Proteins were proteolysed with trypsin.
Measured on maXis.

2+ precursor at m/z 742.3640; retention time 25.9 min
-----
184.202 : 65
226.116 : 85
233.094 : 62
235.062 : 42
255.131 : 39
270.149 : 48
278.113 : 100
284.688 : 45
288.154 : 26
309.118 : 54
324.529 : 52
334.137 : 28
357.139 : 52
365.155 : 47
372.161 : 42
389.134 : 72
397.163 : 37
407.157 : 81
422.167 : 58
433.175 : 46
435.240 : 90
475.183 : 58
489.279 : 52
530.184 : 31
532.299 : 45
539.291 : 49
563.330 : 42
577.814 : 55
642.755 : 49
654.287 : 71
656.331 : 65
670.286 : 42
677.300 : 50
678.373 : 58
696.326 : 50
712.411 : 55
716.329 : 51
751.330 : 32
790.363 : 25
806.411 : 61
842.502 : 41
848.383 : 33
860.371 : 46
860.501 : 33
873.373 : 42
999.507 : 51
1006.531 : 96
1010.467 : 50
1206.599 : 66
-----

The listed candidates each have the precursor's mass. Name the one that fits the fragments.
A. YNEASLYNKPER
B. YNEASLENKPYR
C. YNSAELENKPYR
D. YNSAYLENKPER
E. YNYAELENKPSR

Choice B, YNEASLENKPYR.

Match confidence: 99%
Assignments: 435.240: y(3) | 563.330: y(4) | 806.411: y(6) | 1006.531: y(8) | 539.291: y(9)++ | 1206.599: y(10) | 278.113: b(2) | 407.157: b(3)